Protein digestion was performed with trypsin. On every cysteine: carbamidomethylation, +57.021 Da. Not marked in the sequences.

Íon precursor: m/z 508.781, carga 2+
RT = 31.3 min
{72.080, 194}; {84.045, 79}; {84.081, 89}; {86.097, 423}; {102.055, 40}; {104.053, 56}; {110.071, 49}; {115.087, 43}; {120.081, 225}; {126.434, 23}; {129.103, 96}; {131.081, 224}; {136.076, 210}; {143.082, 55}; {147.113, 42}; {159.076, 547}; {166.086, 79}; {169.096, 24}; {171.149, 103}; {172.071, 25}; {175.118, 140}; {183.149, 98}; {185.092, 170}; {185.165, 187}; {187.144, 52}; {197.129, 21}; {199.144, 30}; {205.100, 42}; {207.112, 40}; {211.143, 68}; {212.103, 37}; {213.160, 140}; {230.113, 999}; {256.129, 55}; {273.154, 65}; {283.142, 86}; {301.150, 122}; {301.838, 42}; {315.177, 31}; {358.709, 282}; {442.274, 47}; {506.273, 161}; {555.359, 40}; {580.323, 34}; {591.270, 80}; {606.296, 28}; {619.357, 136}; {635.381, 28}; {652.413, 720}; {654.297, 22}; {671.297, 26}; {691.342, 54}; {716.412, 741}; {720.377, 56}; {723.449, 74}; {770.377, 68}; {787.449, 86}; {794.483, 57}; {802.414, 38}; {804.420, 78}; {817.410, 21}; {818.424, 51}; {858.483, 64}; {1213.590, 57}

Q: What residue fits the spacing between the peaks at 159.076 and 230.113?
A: The difference is 71.037, which corresponds to alanine (A), residue mass 71.037.

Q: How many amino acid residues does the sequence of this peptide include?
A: 10 residues long.

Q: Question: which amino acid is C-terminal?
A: The residue is arginine (R).

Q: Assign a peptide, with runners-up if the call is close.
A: {"SAAAPLLM[+15.9949]AR": "confident, 99%"}

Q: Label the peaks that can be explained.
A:
- 86.097: immonium L/I
- 104.053: immonium M
- 115.087: int(AA-CO)
- 131.081: a2
- 143.082: int(AA)
- 159.076: b2
- 169.096: int(AP)
- 175.118: y1
- 183.149: int(PL-CO)
- 211.143: int(PL)
- 212.103: b3-H2O
- 230.113: b3
- 273.154: a4
- 283.142: b4-H2O
- 301.150: b4
- 358.709: y6++
- 442.274: y4-CH4SO
- 506.273: y4
- 555.359: y5-CH4SO
- 619.357: y5
- 652.413: y6-CH4SO
- 716.412: y6
- 723.449: y7-CH4SO
- 787.449: y7
- 794.483: y8-CH4SO
- 858.483: y8

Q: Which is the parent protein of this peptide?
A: Large ribosomal subunit protein uL4 C-terminal domain-containing protein (SMACR_02606, A0A8S9A057), residues 130 to 139.

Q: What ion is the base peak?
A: m/z 230.113 corresponds to b3, i.e. the first 3 residues (SAA), charge 1+.

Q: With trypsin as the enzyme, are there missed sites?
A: Missed cleavages: none.